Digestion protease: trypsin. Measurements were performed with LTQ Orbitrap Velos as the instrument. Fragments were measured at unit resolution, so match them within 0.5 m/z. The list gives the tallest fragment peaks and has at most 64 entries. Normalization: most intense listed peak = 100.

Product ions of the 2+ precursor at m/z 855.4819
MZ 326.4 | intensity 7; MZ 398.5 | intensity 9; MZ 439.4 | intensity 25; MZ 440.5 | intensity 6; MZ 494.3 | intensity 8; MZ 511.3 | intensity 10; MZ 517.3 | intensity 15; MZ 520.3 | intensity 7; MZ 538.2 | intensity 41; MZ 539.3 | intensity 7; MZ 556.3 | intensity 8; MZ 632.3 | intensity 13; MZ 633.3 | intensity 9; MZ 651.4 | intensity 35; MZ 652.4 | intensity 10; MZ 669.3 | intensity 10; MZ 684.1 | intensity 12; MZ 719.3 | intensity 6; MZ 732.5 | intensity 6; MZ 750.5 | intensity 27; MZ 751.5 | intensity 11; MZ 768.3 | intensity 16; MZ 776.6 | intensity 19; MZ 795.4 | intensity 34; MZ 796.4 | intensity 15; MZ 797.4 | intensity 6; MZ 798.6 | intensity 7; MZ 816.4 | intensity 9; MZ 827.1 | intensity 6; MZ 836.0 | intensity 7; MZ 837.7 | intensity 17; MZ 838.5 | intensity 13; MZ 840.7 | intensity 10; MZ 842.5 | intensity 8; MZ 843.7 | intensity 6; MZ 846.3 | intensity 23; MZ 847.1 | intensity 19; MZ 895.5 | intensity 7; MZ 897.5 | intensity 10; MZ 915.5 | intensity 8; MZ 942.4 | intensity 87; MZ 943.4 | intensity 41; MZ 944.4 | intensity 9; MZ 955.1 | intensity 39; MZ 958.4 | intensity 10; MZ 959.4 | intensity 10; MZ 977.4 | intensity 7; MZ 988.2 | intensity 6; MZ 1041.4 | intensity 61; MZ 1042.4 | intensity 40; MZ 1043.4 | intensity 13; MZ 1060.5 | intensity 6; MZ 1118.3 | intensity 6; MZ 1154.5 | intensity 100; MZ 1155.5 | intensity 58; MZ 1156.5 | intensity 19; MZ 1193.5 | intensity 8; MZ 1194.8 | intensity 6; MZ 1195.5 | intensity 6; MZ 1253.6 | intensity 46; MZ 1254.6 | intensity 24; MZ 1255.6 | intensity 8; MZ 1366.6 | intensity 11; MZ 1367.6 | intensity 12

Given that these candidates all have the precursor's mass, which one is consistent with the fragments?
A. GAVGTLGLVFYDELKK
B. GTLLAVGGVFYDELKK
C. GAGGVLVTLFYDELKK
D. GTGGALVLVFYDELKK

Best fit: D
Ion matches (b and y): 12 for A, 13 for B, 10 for C and 17 for D.

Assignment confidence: 0.90
Peak identities: y4+ at 517.3, b7-H2O+ at 538.2, b7-H2O+ 13C at 539.3, b7+ at 556.3, y5+ at 632.3, b8+ at 669.3, y11++ at 684.1, y12++ at 719.3, b9+ at 768.3, y14++ at 776.6, y6+ at 795.4, y6+ 13C at 796.4, y15++ at 827.1, precursor-H2O++ at 846.3, b10-H2O+ at 897.5, b10+ at 915.5, y7+ at 942.4, y7+ 13C at 943.4, y8+ at 1041.4, y8+ 13C at 1042.4, b11-H2O+ at 1060.5, y9+ at 1154.5, y9+ 13C at 1155.5, b12+ at 1193.5, y10+ at 1253.6, y10+ 13C at 1254.6, y11+ at 1366.6, y11+ 13C at 1367.6